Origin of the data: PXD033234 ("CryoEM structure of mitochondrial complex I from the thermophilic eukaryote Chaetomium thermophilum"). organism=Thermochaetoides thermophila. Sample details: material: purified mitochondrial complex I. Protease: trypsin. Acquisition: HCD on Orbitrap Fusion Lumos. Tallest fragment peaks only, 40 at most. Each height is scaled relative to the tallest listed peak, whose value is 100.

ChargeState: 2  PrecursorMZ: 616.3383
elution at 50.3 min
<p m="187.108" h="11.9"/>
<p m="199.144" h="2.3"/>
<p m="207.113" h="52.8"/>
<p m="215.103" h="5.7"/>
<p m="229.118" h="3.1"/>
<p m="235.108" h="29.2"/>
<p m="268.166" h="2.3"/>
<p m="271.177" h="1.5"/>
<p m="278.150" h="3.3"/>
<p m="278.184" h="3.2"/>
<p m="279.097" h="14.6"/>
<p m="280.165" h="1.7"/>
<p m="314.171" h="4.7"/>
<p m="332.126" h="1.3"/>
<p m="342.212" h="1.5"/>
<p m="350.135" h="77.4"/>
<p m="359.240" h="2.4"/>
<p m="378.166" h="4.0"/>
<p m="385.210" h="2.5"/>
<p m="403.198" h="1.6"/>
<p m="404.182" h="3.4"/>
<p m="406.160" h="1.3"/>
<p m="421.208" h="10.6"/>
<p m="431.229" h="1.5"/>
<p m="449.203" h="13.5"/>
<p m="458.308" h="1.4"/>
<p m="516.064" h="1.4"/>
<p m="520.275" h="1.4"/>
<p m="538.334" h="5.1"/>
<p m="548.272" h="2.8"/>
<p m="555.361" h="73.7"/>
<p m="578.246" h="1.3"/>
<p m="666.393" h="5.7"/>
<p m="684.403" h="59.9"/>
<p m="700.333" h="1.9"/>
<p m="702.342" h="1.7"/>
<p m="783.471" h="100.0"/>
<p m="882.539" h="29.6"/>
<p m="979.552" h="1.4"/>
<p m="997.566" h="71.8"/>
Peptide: AYDVVEPVALR
Match confidence: confident, 99%
Modifications: none | Calculated mass: 1230.6608 Da | Matched intensity: 97% | Bonds covered: 7 of 10 | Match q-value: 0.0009 | Protein's organism: Chaetomium thermophilum | Neutral mass: 1230.662 Da | Peptide ends: one end was not made by the enzyme | Order not fixed by the main ion series: A1-Y2, A9-R11
Peak assignments: 783.47: y7 | 350.14: b3 | 555.36: y5 | 997.57: y9 | 684.40: y6 | 207.11: a2 | 882.54: y8 | 235.11: b2 | 279.10: YD internal | 449.20: b4 | 187.11: DV-CO internal | 421.21: a4 | 666.39: y6-H2O | 215.10: DV internal | 538.33: y5-NH3 | 314.17: DVV internal | 378.17: YDV internal | 278.18: y5²⁺ | 229.12: VE internal | 548.27: b5 | 359.24: y3 | 199.14: VV internal | 268.17: PVA internal | 271.18: y2-NH3 | 342.21: y3-NH3 | 520.28: a5 | 458.31: y4 | 979.55: y9-H2O | 332.13: b3-H2O